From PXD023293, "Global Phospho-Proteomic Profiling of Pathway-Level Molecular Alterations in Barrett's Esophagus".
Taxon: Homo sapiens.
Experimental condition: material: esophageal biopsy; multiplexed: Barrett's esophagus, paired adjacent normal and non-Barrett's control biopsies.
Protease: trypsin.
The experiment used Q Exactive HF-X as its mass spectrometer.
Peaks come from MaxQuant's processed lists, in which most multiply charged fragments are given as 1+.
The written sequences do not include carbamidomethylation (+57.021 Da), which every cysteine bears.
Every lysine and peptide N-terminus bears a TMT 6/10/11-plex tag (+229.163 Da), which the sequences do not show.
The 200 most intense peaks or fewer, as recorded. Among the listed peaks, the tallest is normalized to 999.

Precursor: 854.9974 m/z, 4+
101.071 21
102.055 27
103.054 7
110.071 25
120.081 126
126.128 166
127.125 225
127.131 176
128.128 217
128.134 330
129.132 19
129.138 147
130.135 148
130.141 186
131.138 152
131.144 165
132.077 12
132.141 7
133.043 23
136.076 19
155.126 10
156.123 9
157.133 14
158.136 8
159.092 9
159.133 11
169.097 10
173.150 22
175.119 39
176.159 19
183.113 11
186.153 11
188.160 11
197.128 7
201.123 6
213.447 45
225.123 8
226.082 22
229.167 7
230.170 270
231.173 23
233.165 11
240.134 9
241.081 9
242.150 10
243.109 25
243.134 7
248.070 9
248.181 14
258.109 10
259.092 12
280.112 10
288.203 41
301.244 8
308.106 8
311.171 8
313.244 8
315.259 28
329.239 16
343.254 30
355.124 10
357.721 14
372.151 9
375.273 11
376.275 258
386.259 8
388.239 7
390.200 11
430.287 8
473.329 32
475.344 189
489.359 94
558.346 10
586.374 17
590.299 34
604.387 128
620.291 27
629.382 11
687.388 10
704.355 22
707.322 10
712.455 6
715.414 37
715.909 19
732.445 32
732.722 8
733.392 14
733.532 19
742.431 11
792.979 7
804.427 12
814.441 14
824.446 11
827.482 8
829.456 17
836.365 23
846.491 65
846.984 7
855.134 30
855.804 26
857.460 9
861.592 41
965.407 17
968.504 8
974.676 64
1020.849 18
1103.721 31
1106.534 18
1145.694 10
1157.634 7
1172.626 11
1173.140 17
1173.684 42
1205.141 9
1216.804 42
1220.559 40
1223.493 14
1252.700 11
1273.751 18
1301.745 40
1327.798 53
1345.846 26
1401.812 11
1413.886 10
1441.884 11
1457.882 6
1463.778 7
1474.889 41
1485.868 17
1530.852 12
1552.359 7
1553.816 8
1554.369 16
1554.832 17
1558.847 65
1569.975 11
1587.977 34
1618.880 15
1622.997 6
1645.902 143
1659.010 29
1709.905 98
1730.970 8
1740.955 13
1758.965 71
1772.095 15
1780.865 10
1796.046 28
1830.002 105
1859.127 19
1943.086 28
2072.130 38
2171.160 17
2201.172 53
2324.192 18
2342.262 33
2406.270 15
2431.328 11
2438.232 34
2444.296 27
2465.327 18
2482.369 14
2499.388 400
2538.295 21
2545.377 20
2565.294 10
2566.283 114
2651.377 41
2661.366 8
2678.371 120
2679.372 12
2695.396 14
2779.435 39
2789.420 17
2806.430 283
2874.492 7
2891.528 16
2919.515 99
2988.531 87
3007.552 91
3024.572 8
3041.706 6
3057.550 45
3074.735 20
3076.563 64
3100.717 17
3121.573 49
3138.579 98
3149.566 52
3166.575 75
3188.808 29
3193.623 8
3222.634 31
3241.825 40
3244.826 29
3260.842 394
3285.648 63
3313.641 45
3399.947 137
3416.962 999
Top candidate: ISQEKEQQESLALEELELQKK (confident)
Mods: only the fixed ones; Calculated monoisotopic mass: 3415.9585 Da; Precursor error: +0.6 ppm; Backbone bonds with an ion: 18 of 20; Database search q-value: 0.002; From protein: Golgin subfamily A member 4 (GOLGA4, Q13439); Residues: 525-545; Precursor neutral mass: 3415.960 Da; Order taken from the database: K5-E6, Q8-E9
Ions assigned:
101.071: imm Q
102.055: imm E
126.128: reporter
127.125: reporter
127.131: reporter
128.128: reporter
128.134: reporter
129.132: reporter
129.138: reporter
130.135: reporter
130.141: reporter
131.138: reporter
131.144: reporter
132.141: reporter 13C
230.170: tag ion
231.173: tag ion 13C
315.259: a1
343.254: b1
376.275: y1
430.287: b2
558.346: b3
687.388: b4
733.532: y2
814.441: b10-H2O 2+
861.592: y3
974.676: y4
1103.721: y5
1145.694: a6
1157.634: b16 2+
1173.684: b6
1216.804: y6
1273.751: a7
1301.745: b7
1345.846: y7
1474.889: y8
1530.852: a9
1558.847: b9
1569.975: y9-H2O
1587.977: y9
1659.010: y10
1730.970: a11
1740.955: b11-H2O
1758.965: b11
1772.095: y11
1830.002: b12
1859.127: y12
1943.086: b13
2072.130: b14
2201.172: b15
3041.706: b20
3074.735: y20
3416.962: precursor